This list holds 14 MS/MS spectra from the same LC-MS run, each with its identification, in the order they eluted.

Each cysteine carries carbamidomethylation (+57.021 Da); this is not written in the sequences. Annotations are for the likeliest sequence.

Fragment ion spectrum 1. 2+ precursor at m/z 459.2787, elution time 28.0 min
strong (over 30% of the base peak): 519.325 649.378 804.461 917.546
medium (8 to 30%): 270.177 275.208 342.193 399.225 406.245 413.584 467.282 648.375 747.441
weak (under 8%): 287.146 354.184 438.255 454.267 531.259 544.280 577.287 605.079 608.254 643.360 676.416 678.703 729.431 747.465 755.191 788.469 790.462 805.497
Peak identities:
b3	270.18
y2	275.21
b4	399.23
y3	406.25
y4	519.33
b6	643.36
y5	648.38
y6-H2O	729.43
y6	747.44
y7	804.46
prec	917.55
Match: IGVEIMKK
ID confidence: 99%
Elemental formula: C41H76N10O11S
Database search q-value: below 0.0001

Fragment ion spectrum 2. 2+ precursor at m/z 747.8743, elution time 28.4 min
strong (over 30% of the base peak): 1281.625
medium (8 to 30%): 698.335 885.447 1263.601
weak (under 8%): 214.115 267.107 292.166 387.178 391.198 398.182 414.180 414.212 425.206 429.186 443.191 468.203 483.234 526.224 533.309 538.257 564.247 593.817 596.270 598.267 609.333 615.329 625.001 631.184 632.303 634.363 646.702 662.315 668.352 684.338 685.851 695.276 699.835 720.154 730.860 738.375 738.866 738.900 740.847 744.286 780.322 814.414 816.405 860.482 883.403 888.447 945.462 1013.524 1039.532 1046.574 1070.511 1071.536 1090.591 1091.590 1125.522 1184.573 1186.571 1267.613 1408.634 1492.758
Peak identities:
b2	214.12
y2-H2O	292.17
int YNI	391.20
b4	425.21
y12 2+	698.34
prec-H2O 2+	738.87
y6	814.41
y7	885.45
y8	1013.52
y9	1070.51
y10	1184.57
y11	1281.63
Match: VNPNGQANYNIYK
ID confidence: 99%
Elemental formula: C66H99N19O21
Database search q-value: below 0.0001

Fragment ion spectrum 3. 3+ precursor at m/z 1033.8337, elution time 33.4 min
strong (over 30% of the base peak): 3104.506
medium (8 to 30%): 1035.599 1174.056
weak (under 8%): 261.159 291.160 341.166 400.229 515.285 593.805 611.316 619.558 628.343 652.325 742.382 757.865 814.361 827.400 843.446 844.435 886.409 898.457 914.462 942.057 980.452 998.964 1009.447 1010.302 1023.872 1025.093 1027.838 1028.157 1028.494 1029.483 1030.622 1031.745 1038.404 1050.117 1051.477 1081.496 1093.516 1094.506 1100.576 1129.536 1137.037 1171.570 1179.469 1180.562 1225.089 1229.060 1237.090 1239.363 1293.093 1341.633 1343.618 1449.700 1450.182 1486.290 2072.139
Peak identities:
y2	261.16
b5	515.29
b10 2+	593.81
y6-NH3	611.32
y6	628.34
y7	742.38
y8	843.45
y9	914.46
prec-H2O 3+	1027.84
prec-NH3 3+	1028.16
prec-NH3 3+ 13C	1028.49
b20 2+	1093.52
y22 2+	1174.06
y24 2+	1293.09
b12-NH3	1341.63
Match: TTAQIHTNYRDGLDVNSNNAATNPNGVNK
ID confidence: 90%
Elemental formula: C127H203N43O48
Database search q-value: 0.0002

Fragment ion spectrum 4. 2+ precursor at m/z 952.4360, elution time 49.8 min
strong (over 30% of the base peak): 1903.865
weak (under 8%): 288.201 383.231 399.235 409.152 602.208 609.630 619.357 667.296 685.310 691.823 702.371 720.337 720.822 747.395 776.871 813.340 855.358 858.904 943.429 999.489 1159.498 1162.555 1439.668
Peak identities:
y2	288.20
y3-NH3	399.24
b6-H2O	667.30
b6	685.31
y11 2+	691.82
y12 2+	720.34
y6	747.40
y13 2+	776.87
prec-H2O 2+	943.43
y8	999.49
y9	1162.56
y12	1439.67
prec	1903.87
Match: GMYIGYGYDHETTQLR
ID confidence: 90%
Elemental formula: C84H122N22O27S
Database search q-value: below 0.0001

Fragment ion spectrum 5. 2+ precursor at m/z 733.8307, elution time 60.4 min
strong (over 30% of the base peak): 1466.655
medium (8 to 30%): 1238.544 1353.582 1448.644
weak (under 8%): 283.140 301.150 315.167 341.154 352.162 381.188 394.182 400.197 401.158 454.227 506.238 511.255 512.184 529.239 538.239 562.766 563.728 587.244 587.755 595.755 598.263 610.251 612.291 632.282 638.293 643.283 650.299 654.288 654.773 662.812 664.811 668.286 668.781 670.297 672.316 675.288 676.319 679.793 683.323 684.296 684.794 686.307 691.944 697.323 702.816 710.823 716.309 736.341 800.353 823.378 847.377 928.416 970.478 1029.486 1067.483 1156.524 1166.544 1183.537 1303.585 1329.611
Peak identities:
b5	654.29
y11-H2O 2+	668.29
y11-NH3 2+	668.78
y8	928.42
y10	1238.54
y11	1353.58
prec	1466.66
Match: LDFYDFSTAEMK
ID confidence: 90%
Elemental formula: C67H95N13O22S
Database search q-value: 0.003

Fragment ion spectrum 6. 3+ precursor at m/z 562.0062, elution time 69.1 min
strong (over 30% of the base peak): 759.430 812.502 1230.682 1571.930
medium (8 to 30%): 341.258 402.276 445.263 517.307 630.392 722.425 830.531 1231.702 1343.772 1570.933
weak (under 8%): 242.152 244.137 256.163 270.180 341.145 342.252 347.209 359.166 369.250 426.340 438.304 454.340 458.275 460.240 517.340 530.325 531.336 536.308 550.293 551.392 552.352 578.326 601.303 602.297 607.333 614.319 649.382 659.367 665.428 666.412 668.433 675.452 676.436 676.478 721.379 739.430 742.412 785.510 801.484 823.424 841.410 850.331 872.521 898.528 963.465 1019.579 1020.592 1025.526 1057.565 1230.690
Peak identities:
b3	341.26
y3	402.28
a4	426.34
int KVIP	438.30
b4	454.34
y4	517.31
b5	551.39
y10-NH3 2+	607.33
y5	630.39
b6	665.43
y6-NH3	742.41
y6	759.43
b7	812.50
y7	872.52
y8	1019.58
y10	1230.68
y11	1343.77
y13	1570.93
Match: IKVIPNFIELDKVR
ID confidence: 90%
Elemental formula: C79H134N20O20
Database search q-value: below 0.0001

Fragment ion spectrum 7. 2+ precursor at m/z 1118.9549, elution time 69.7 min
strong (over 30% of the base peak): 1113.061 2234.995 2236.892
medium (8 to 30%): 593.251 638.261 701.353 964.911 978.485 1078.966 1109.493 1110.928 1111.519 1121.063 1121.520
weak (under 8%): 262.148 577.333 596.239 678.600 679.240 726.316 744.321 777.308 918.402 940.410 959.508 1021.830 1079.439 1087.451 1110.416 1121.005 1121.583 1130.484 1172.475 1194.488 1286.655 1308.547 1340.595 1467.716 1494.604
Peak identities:
y2	262.15
b5	596.24
y5	701.35
y7	918.40
y9-CH4SO	1130.48
y9	1194.49
y10	1308.55
y12	1494.60
prec	2236.89
Match: TMFDTFEGNM(ox)EGCYLYSR
ID confidence: 90%
Elemental formula: C96H137N23O33S3
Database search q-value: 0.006

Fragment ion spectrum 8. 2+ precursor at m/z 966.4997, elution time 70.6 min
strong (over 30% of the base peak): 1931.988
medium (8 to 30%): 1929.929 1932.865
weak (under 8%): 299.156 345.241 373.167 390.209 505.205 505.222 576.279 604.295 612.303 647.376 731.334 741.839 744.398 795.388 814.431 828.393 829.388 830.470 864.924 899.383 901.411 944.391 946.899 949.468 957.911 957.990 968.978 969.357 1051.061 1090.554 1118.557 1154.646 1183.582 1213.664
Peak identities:
y3-NH3	373.17
y4	505.22
y5	604.30
y14 2+	744.40
y7	814.43
prec-NH3 2+	957.99
b11	1118.56
y11	1154.65
prec	1931.99
Match: NAMKEFGIGGIPIVDENK
ID confidence: 90%
Elemental formula: C85H138N22O27S
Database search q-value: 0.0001

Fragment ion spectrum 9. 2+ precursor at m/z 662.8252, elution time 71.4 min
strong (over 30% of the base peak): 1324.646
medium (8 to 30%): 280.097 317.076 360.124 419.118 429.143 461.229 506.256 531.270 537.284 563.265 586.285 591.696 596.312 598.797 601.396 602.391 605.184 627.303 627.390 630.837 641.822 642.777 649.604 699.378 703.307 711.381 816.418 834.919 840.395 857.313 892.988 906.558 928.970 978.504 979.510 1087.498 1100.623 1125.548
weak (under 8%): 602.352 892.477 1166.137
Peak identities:
y10 2+	598.80
y5	601.40
y11 2+	627.30
y8	978.50
y8 13C	979.51
y9	1125.55
prec	1324.65
Match: AGAM(ox)DFDDLLLK
ID confidence: 90%
Elemental formula: C58H93N13O20S
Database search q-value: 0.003

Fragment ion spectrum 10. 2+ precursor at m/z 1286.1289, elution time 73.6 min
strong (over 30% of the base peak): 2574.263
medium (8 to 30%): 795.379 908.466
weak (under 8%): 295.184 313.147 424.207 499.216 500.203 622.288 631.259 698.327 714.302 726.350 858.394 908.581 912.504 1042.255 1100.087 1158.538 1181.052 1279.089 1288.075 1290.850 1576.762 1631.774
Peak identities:
int PTN	313.15
y6	698.33
b7	726.35
y7	795.38
y8	908.47
b15	1576.76
y15	1631.77
Match: IGPTNENTLSADLSYSIPTSESFK
ID confidence: 90%
Elemental formula: C112H175N27O42
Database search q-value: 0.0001

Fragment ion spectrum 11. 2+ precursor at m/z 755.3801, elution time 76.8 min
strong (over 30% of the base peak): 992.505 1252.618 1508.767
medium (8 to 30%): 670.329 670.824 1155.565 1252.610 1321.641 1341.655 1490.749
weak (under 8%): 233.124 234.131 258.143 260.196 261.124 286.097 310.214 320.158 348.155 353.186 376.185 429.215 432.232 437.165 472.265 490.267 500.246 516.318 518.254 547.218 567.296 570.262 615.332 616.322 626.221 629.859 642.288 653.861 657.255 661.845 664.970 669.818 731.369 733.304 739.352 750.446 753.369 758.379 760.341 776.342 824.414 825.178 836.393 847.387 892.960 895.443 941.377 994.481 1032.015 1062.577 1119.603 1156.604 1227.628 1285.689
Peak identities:
b3	258.14
y2	260.20
int PY	261.12
int SPY	348.16
int PYPA	429.22
a5	490.27
b5-H2O	500.25
b5	518.25
y4	567.30
y11 2+	670.33
y11 2+ 13C	670.82
y5	753.37
y6	824.41
y7	895.44
y8	992.51
y9	1155.57
y10	1252.62
y11-H2O	1321.64
Match: GLSPYPAAWCFLK
ID confidence: 99%
Elemental formula: C73H104N16O17S
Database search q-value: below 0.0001

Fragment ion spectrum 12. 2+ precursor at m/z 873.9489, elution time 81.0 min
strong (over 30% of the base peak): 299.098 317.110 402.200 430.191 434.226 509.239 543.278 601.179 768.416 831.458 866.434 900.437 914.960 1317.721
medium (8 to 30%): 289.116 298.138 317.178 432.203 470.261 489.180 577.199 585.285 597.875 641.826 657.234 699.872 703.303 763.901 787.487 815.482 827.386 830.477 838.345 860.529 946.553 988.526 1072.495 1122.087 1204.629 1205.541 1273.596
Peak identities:
a3	289.12
b3-H2O	299.10
b3	317.11
a4	402.20
b4	430.19
int LNIE	470.26
b5	543.28
b6	703.30
y13-H2O 2+	763.90
y7	830.48
y10	1204.63
b11	1273.60
y11	1317.72
Match: DSNILCTLNIEDLVK
ID confidence: 90%
Elemental formula: C74H127N19O27S
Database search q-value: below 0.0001

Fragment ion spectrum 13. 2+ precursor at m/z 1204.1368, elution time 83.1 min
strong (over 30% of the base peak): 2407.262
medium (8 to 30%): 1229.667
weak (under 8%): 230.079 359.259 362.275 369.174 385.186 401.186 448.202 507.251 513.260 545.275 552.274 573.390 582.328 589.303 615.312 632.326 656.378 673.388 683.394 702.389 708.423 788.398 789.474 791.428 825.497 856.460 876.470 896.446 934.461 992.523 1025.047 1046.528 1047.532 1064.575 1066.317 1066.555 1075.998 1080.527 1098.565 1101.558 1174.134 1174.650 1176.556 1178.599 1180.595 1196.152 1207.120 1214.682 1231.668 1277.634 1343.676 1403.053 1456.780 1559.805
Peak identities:
y3	359.26
y5	573.39
b9	788.40
y7	789.47
b11-H2O	1046.53
b11-H2O 13C	1047.53
b11	1064.58
b12	1178.60
y11	1229.67
y12	1343.68
y13	1456.78
prec	2407.26
Match: GVSGSSILSYLNPDDIESITVLK
ID confidence: 90%
Elemental formula: C106H175N25O38
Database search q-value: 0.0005

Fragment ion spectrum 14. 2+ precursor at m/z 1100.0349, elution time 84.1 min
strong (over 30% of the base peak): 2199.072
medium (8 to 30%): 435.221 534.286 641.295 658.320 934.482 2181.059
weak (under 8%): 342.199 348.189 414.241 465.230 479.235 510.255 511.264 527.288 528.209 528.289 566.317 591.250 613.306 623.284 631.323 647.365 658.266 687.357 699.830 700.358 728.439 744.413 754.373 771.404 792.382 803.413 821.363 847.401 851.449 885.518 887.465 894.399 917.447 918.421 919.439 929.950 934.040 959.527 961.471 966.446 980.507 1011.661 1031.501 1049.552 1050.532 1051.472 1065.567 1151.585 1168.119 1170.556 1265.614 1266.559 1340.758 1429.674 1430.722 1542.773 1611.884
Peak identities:
b3	342.20
y3	348.19
y4	435.22
b5-NH3	510.26
b5	527.29
y5	534.29
b6-NH3	641.30
y6	647.37
b6	658.32
b7-NH3	754.37
b7	771.40
b8-NH3	917.45
b8	934.48
b9-H2O	1031.50
y11	1265.61
prec	2199.07
Match: LDIANMLYDTCELIVSNSK
ID confidence: 99%
Elemental formula: C94H155N23O33S2
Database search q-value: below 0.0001

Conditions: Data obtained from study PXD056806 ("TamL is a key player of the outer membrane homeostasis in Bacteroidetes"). The sample was taken from Flavobacterium johnsoniae. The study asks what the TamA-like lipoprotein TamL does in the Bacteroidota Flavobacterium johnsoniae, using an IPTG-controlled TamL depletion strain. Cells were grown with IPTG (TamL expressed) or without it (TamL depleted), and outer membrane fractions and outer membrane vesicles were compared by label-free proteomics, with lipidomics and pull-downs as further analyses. Digest: trypsin. Which instrument? timsTOF Pro.